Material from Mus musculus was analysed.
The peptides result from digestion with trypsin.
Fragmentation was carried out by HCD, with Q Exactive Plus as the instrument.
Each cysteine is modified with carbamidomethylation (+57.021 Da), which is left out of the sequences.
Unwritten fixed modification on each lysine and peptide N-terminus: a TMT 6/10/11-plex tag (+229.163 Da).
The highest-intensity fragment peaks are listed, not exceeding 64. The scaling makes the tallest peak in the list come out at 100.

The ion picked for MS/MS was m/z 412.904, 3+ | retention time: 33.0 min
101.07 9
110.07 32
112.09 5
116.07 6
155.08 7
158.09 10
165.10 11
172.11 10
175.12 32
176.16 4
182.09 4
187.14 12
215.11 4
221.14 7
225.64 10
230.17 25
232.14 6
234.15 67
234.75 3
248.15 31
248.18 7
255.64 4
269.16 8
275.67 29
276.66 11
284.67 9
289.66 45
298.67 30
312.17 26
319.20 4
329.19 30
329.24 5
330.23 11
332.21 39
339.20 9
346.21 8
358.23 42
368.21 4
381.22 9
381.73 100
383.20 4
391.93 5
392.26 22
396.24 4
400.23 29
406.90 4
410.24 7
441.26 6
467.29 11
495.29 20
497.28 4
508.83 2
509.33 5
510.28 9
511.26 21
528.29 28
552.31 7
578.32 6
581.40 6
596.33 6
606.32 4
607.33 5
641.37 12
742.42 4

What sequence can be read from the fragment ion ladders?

With a charge of 3+, the precursor at m/z 412.904 amounts to 1235.690 Da as a neutral molecule.

y ladder as read from the C-terminus, with water plus a proton (19.018) as the base:
y1 175.12: +156.10 = R
y2 232.14: +57.02 = G
y3 329.19: +97.05 = P
y4 400.23: +71.04 = A
y5 528.29: +128.06 = Q
y6 641.37: +113.08 = L/I
y7 742.42: +101.05 = T
What remains between the final y ion and the whole peptide (MH+)? 494.28 = a gap that could be H + Q, after taking off the terminal +229.16

b ions read from the N-terminal end; the starting point is a proton (1.007):
b1 358.23: +357.22 = Q with the terminal +229.16
b2 495.29: +137.06 = H
b3 596.33: +101.04 = T

The peptide comes out as QHTLQAPGR, calculated mass 1235.694 Da. The ladders do not distinguish L from I.

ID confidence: almost certain
Annotation:
imm. Q 101.07
imm. H 110.07
imm. R-NH3 112.09
internal-PG 155.08
y1-NH3 158.09
y3 2+ 165.10
y1 175.12
y2-NH3 215.11
cleaved tag 230.17
y2 232.14
b2 2+ 248.15
b3-H2O 2+ 289.66
b3 2+ 298.67
y3-NH3 312.17
y3 329.19
a1 330.23
b4-H2O 2+ 346.21
b1 358.23
y4-NH3 383.20
y4 400.23
precursor-H2O 3+ 406.90
b5-H2O 2+ 410.24
a2 467.29
b2 495.29
y5-NH3 511.26
y5 528.29
b3-H2O 578.32
b3 596.33
y6 641.37
y7 742.42